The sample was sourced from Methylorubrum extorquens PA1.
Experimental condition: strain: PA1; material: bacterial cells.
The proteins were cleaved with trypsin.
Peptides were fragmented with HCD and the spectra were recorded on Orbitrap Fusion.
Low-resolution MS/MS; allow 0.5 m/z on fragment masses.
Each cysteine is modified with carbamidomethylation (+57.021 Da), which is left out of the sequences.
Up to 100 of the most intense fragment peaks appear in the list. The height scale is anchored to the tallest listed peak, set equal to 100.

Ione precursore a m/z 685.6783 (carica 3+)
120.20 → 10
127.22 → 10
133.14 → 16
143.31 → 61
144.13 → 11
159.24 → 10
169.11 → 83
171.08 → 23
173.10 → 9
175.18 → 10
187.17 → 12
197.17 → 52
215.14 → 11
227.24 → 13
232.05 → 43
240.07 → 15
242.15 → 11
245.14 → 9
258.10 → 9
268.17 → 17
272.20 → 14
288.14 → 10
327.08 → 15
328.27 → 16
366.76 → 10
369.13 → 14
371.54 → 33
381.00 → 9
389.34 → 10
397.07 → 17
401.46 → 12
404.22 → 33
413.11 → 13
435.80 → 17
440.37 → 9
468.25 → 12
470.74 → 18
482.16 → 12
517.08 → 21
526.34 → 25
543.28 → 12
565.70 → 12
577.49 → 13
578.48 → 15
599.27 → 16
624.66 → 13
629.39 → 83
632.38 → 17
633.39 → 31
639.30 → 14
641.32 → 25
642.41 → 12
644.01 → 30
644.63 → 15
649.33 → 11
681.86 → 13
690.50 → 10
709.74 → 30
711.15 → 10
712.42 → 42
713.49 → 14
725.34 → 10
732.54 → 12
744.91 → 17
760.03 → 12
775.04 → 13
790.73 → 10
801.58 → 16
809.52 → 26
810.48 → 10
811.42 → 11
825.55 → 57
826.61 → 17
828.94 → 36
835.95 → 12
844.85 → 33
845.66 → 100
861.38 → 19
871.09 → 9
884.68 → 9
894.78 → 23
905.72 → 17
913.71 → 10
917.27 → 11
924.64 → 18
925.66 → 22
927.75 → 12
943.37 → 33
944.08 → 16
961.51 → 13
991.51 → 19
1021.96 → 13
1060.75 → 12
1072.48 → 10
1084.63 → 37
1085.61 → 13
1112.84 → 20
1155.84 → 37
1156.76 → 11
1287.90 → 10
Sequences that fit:
  AVPVAEAMMACVLADHTLR (prob. 99%)
Formula: C87H147N25O26S3
Mass error: +0.9 ppm
Cleavages seen: 17 of 18
Source protein: Chorismate synthase (aroC, A9W6U7)
Residues: 339-357
Protein's organism: Methylorubrum extorquens
Observed mass: 2054.013 Da
Order taken from the database: A1-V2
Peaks accounted for:
b2	171.08
y1	175.18
b3	268.17
y2	288.14
y3	389.34
y4	526.34
y10 2+	578.48
y17 3+	629.39
y5	641.32
y5 13C	642.41
y11 2+	644.01
y12 2+	709.74
y6	712.42
y6 13C	713.49
y13 2+	744.91
y14 2+	809.52
y7	825.55
y7 13C	826.61
y15 2+	844.85
b17 2+	884.68
y8	924.64
y17 2+	943.37
y9	1084.63
y9 13C	1085.61